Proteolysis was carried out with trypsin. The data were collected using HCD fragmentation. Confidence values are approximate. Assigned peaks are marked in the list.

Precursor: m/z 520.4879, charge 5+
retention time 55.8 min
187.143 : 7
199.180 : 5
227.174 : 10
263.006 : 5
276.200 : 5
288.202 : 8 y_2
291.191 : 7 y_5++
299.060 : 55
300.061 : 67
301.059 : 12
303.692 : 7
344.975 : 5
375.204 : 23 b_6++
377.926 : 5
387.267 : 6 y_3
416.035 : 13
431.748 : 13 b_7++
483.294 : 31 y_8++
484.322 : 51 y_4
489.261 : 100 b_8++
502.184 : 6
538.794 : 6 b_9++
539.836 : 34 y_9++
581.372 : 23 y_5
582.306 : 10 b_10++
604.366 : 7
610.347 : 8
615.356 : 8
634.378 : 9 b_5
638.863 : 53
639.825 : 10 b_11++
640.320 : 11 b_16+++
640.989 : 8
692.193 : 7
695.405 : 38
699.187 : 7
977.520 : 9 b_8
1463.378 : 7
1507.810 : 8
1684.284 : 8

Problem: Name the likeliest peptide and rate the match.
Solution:
1) LRNLHDLDVSDNQLERVPPVIR [very strong, 99%]

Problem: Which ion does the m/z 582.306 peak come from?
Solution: The annotation at m/z 582.306 is b_10++, which stands for the first 10 residues (LRNLHDLDVS), charge 2+.

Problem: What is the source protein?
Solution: Vasorin (VASN, Q6EMK4), residues 215 to 236.

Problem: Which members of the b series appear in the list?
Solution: b5, b6, b7, b8, b9, b10, b11 and b16.

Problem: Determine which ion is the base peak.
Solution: Ion b_8++ is the peak at m/z 489.261: the first 8 residues (LRNLHDLD), charge 2+.